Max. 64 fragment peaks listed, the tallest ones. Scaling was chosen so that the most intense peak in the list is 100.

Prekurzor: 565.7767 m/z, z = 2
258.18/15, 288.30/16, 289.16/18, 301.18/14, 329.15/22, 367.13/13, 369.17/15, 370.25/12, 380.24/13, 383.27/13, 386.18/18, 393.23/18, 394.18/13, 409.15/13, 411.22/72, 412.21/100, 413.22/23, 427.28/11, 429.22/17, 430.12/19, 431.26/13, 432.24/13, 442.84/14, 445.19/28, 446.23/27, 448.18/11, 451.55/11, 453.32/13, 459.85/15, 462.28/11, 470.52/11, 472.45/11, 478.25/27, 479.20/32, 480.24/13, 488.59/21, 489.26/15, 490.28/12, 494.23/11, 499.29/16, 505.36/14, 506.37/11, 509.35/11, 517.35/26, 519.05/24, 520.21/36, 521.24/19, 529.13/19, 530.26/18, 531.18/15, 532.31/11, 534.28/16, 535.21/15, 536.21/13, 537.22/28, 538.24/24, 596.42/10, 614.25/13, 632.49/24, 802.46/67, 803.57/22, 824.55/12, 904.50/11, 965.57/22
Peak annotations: [(289.16, "y3+ +AAK"), (517.35, "y5+ +ID"), (632.49, "y6+ +D"), (802.46, "y8+ +GI"), (965.57, "y9+ +Y"), (329.15, "b2+ +[+27.9949]-HY"), (386.18, "b3+ +G"), (499.29, "b4+ +I"), (614.25, "b5+ +D"), (301.18, "a2+"), (803.57, "y8+ iso1")]
Suggested sequence: [+27.9949]-HYGIDIDAAK
Posterior probability: 45%
Other candidates: [+27.9949]-HYGIDLDAAK, probability 45%
The I/L forms fit the peaks equally well.
Observed mass: 1129.539 Da

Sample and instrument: The sample material stems from Trypanosoma cruzi Dm28c. Cleavage enzyme: trypsin. MS used: LTQ Orbitrap XL ETD. Fragments were measured at unit resolution, so match them within 0.5 m/z.